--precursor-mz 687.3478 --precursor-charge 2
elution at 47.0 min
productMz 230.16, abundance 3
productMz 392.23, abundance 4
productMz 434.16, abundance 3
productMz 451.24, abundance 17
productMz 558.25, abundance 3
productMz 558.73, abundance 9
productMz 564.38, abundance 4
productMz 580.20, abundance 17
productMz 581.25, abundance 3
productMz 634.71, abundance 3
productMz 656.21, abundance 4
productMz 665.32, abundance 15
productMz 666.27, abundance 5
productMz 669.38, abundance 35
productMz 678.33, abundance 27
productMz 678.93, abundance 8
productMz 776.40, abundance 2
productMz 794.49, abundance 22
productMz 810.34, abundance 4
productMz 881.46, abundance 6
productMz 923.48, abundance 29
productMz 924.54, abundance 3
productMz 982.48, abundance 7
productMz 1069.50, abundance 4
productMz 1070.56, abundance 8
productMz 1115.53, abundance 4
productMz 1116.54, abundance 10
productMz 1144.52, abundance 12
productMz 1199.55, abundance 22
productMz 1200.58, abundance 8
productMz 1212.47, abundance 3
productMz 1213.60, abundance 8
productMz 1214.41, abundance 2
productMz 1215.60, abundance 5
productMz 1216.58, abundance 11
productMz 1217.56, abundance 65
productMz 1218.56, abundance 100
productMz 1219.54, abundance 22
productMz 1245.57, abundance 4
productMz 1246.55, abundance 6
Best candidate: [TMTpro]-STATEEFER, high
Chemical formula: C52[13C]7H93N13[15N]2O22
Monoisotopic mass: 1372.6795 Da
Mass error: +1.1 ppm
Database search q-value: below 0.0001
Neutral mass: 1372.681 Da
Explained peaks: 392.23 b1+ | 434.16 y3-NH3+ | 451.24 y3+ | 564.38 b3+ | 580.20 y4+ | 581.25 y4+ isotope | 665.32 b4+ | 666.27 b4+ isotope | 678.33 precursor-H2O++ | 776.40 b5-H2O+ | 794.49 b5+ | 810.34 y6+ | 881.46 y7+ | 923.48 b6+ | 924.54 b6+ isotope | 982.48 y8+ | 1070.56 b7+ | 1199.55 b8+ | 1200.58 b8+ isotope

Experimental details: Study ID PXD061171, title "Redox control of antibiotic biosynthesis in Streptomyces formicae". In terms of species, the sample is from Streptomyces formicae. Recorded for this sample: material: whole-cell biomass; medium: SFM agar; time: 5 days growth. enzyme=trypsin. Instrument and fragmentation method: Orbitrap Eclipse, CID. Fragment masses are of low resolution, good to about 0.5 m/z.